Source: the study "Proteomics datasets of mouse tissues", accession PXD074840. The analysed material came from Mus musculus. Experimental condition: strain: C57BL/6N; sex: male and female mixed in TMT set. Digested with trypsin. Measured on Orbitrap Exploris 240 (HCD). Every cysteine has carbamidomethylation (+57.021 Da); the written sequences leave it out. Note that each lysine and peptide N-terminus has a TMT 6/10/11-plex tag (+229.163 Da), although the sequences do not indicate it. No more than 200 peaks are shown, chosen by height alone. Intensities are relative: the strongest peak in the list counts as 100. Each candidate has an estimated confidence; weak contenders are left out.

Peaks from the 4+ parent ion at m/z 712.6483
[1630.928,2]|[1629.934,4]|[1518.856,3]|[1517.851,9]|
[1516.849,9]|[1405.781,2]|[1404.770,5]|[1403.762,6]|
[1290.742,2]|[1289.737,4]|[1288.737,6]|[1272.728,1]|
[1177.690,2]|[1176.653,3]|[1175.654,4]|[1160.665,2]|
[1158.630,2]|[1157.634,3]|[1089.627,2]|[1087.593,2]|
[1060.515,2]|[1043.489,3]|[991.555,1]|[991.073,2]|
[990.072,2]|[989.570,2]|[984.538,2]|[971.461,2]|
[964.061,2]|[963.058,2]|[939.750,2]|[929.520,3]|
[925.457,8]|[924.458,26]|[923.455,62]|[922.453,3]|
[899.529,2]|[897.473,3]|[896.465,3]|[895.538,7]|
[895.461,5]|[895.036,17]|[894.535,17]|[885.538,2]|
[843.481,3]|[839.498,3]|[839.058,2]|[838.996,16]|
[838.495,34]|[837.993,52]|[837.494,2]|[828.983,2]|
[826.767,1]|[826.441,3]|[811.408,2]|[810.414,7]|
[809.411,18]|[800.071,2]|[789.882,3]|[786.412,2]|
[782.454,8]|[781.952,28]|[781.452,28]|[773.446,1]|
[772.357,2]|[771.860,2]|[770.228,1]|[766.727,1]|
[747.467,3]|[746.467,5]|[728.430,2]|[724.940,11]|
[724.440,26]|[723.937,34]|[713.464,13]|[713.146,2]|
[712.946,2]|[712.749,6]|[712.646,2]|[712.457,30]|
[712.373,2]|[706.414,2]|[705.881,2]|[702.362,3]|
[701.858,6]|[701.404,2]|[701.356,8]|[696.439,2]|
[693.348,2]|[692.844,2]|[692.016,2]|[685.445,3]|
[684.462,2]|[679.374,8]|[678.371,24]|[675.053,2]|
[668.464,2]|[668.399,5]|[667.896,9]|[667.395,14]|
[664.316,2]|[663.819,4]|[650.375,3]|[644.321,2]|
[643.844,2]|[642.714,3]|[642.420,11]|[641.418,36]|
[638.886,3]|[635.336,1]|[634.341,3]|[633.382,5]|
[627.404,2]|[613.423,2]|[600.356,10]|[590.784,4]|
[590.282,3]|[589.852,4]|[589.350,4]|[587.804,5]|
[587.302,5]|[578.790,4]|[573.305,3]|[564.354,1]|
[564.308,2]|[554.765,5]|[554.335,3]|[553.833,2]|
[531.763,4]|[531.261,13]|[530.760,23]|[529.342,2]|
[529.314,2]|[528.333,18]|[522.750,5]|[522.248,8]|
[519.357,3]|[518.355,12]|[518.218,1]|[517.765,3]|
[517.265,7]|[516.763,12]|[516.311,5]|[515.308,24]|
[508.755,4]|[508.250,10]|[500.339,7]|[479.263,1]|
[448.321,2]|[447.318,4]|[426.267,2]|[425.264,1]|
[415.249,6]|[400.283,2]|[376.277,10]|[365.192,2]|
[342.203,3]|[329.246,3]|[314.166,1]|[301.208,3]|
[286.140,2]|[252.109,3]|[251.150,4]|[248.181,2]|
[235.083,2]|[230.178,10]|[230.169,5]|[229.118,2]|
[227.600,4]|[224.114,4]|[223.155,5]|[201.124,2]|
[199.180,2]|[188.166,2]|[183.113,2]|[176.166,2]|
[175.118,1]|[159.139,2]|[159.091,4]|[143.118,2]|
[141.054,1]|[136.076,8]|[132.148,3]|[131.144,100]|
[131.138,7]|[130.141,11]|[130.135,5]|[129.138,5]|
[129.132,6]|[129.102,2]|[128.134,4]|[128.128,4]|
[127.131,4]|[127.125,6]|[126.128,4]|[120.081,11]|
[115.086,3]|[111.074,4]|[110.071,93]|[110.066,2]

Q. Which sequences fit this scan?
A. VADYMNHLIDIGVAGFRLDAAK
Estimated confidence: 99%

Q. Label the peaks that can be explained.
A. 376.277 [y1 +K], 447.318 [y2 +A], 518.355 [y3 +A], 633.382 [y4 +D], 746.467 [y5 +L], 553.833 [y8^2 +GFR], 1177.690 [y9 +A], 589.350 [y9^2], 638.886 [y10^2 +V], 667.395 [y11^2 +G], 723.937 [y12^2 +I], 781.452 [y13^2 +D], 837.993 [y14^2 +I], 894.535 [y15^2 +L], 963.058 [y16^2 +H], 329.246 [b1 +V], 400.283 [b2 +A], 515.308 [b3 +D], 678.371 [b4 +Y], 809.411 [b5 +M], 923.455 [b6 +N], 1060.515 [b7 +H], 530.760 [b7^2], 587.302 [b8^2 +L], 643.844 [b9^2 +I], 701.356 [b10^2 +D], 786.412 [b12^2 +IG], 500.339 [y3-H2O], 885.538 [y6-NH3], 1089.627 [y8-NH3], 1160.665 [y9-NH3], 828.983 [y14-H2O^2], 1043.489 [b7-NH3], 522.248 [b7-NH3^2], 578.790 [b8-NH3^2], 635.336 [b9-NH3^2], 692.844 [b10-NH3^2], 650.375 [a4], 895.461 [a6], 712.646 [precursor^4], 201.124 [internal ID-CO], 223.155 [internal HL-CO], 224.114 [internal NH-CO], 229.118 [internal ID], 251.150 [internal HL], 252.109 [internal NH], 286.140 [internal DIG], 342.203 [internal LID], 365.192 [internal NHL], 479.263 [internal HLID], 110.071 [imm(H)], 120.081 [imm(F)], 136.076 [imm(Y)], 230.169 [tag ion], 126.128 [reporter], 127.125 [reporter], 127.131 [reporter], 128.128 [reporter], 128.134 [reporter], 129.132 [reporter], 129.138 [reporter], 130.135 [reporter], 130.141 [reporter], 131.138 [reporter], 131.144 [reporter], 111.074 [imm(H) M+1], 132.148 [reporter M+1], 448.321 [y2 M+1], 516.311 [b3 M+1], 519.357 [y3 M+1], 522.750 [b7-NH3^2 M+1], 531.261 [b7^2 M+1], 531.763 [b7^2 M+2], 587.804 [b8^2 M+1], 589.852 [y9^2 M+1], 667.896 [y11^2 M+1], 668.399 [y11^2 M+2], 679.374 [b4 M+1], 693.348 [b10-NH3^2 M+1], 701.858 [b10^2 M+1], 702.362 [b10^2 M+2], 724.440 [y12^2 M+1], 724.940 [y12^2 M+2], 747.467 [y5 M+1], 781.952 [y13^2 M+1], 782.454 [y13^2 M+2], 810.414 [b5 M+1], 838.495 [y14^2 M+1], 838.996 [y14^2 M+2], 839.498 [y14^2 M+3], 895.036 [y15^2 M+1], 895.538 [y15^2 M+2], 896.465 [a6 M+1], 897.473 [a6 M+2], 924.458 [b6 M+1], 925.457 [b6 M+2]

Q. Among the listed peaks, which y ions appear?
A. y1, y2, y3, y4, y5, y8, y9, y10, y11, y12, y13, y14, y15 and y16.

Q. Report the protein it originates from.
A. Pancreatic alpha-amylase 2a5 (Amy2a5, P00688), residues 191 to 212; the same sequence is also encoded elsewhere (other genes: 3).